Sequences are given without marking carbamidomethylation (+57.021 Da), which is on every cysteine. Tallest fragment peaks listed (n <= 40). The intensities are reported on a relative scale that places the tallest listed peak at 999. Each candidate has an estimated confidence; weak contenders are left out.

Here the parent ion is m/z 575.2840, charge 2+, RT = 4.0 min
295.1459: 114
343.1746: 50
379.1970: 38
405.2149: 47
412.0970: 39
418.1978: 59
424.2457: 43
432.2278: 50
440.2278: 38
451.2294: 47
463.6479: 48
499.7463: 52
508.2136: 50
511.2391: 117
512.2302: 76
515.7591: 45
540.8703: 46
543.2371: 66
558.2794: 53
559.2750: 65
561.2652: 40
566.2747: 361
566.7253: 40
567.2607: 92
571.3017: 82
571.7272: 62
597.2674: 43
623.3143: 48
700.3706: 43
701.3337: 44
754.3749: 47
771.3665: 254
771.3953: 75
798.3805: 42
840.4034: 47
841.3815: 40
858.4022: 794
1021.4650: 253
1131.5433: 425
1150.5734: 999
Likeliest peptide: KYSAEASTHR
Match confidence: strong
Modifications: none | Mass error: -3.5 ppm | Bonds covered: 4 of 9 | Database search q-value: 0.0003 | From protein: Uncharacterized protein (CCNA_00318, A0A0H3C499) | Location: 26-35 | Protein's organism: Caulobacter vibrioides | Measured neutral mass: 1148.553 Da
Peak annotations: 295.1459: y2-17, 379.1970: b3, 432.2278: b4-18, 511.2391: y9^2+, 561.2652: b5-18, 566.2747: p-18^2+, 571.3017: y5, 771.3665: y7, 840.4034: y8-18, 841.3815: y8-17, 858.4022: y8, 1021.4650: y9

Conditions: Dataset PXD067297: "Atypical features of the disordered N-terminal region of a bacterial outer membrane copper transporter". Sample species: Caulobacter vibrioides NA1000. Sample conditions: strain: NA1000; medium: PYE. Proteolytic enzyme: trypsin. The data come from timsTOF Pro.